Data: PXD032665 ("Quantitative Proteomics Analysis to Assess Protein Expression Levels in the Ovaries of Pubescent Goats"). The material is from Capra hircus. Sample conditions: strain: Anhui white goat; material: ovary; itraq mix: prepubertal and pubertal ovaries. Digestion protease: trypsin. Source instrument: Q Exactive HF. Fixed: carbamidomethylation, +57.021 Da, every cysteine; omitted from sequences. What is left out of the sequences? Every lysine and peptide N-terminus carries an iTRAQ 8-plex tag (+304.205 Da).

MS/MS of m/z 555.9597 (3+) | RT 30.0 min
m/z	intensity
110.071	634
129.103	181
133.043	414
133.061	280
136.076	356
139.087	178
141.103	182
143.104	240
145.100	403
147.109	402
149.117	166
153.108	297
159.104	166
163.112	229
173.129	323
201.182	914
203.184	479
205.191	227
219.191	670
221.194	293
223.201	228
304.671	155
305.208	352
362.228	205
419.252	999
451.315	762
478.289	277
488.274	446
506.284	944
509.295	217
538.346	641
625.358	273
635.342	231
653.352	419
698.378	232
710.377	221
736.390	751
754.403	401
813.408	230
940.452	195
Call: NSFTVDCSK
Posterior probability: 99%
Modifications: only the fixed ones
Explained intensity: 48%
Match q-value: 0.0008
Stretches of unproven order: none
Identified fragments: 451.315 is y1 +K; 538.346 is y2 +S; 698.378 is y3 +C; 813.408 is y4 +D; 419.252 is b1 +N; 506.284 is b2 +S; 653.352 is b3 +F; 754.403 is b4 +T; 488.274 is b2-18; 635.342 is b3-18; 736.390 is b4-18; 478.289 is a2; 625.358 is a3; 133.043 is imm(C(cam)); 305.208 is cleaved tag